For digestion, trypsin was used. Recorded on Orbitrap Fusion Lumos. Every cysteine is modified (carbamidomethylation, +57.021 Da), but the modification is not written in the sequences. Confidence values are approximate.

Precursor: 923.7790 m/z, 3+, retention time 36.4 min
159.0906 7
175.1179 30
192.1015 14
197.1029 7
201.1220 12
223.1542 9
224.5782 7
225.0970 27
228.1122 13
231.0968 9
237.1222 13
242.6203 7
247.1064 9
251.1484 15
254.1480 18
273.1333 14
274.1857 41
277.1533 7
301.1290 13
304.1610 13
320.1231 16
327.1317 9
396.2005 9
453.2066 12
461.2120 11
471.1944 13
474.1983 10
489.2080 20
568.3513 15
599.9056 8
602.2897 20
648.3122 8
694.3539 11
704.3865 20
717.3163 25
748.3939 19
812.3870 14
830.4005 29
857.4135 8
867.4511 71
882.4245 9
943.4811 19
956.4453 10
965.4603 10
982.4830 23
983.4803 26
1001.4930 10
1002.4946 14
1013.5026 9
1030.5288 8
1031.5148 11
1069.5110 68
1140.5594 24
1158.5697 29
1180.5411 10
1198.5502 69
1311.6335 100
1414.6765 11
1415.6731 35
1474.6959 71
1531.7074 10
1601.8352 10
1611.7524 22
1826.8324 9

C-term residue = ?
Arginine, written R.

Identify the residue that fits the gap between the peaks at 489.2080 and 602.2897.
The gap comes to 113.0817. The residue that fits is leucine or isoleucine (L/I), residue mass 113.0841.

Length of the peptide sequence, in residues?
It has 23 residues.

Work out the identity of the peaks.
y1 175.12, y2 274.19, y6 704.39, y7 867.45, y8 982.48, y9 1069.51, y10 1198.55, y11 1311.63, y12 1474.70, y13 1611.75, y15 1826.83, b4 489.21, b5 602.29, b6 717.32, b7 830.40, b8 943.48, b10 1158.57, b11(2+) 648.31, y10-H2O 1180.54, b2-H2O 247.11, b4-H2O 471.19, b7-H2O 812.39, b10-H2O 1140.56, a2 237.12, a4 461.21, int SH-CO 197.10, int LS 201.12, int HL-CO 223.15, int SH 225.10, int TE 231.10, int HL 251.15, int HY-CO 273.13, int YL 277.15, int HY 301.13, int SHLD 453.21, y8+i 983.48

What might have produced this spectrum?
1. YTSHLDLLSQHYLESDYSITEVR (99%)